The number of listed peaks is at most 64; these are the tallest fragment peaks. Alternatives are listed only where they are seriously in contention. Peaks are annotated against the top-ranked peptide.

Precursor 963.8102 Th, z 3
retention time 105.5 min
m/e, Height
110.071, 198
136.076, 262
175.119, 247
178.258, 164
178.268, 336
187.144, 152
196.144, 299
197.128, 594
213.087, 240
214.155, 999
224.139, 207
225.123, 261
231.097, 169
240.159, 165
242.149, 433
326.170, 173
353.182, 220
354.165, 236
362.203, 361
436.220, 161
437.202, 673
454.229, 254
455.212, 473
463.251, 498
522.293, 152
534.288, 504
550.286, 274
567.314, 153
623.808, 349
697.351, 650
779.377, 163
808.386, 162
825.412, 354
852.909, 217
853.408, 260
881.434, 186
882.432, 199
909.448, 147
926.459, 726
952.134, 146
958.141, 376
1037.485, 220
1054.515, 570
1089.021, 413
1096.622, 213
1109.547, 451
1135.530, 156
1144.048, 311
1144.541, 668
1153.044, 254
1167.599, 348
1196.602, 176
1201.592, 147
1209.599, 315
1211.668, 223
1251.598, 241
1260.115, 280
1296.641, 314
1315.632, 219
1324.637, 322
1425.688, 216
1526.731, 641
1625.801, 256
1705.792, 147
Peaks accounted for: y3 +SQK (362.203), y4 +T (463.251), y5 +A (534.288), y6 +Y (697.351), y7 +Q (825.412), y8 +T (926.459), y9 +Q (1054.515), y10 +L (1167.599), y11 +E (1296.641), y12 +E (1425.688), y13 +T (1526.731), y14 +V (1625.801), y19++ (1089.021), y20++ +Q (1153.044), y21++ +I (1209.599), y22++ +T (1260.115), y23++ +E (1324.637), b2 +QI (242.149), y7-NH3 (808.386), y9-NH3 (1037.485), y20-H2O++ (1144.048), y20-NH3++ (1144.541), y22-NH3++ (1251.598), y23-H2O++ (1315.632), b2-H2O (224.139), b2-NH3 (225.123), b3-H2O (353.182), b3-NH3 (354.165), b4-H2O (454.229), b4-NH3 (455.212), b5-H2O (567.314), b8-H2O (881.434), b10-H2O (1109.547), b11-H2O++ (623.808), b15-NH3 (1705.792), b15-H2O++ (852.909), a2 (214.155), precursor-NH3+++ (958.141), int(ET-H2O) (213.087), int(ET) (231.097), imm. H (110.071), imm. Y (136.076), b15-H2O++ 13C (853.408), b8-H2O 13C (882.432)
Matches:
1. QIETIQADLN[Deamidated]HVTEELQTQYATSQK - 85%
Precursor mass error: +1.7 ppm
Explained intensity: 76%
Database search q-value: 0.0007
Source protein: Structural maintenance of chromosomes protein 2 (SMC2, P38989)
Protein positions: 689-713
Precursor neutral mass: 2888.409 Da
Stretches of unproven order: Q1-I2, A7-H11, S23-K25

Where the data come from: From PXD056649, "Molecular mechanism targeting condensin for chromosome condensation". Sample origin: Saccharomyces cerevisiae. Recorded for this sample: material: recombinant full-length Sgo1 with condensin holo-complex; treatment: BS3 crosslinking; extract: gel band, GluC then trypsin digest. The digesting enzyme was trypsin. MS used: Orbitrap Fusion Lumos.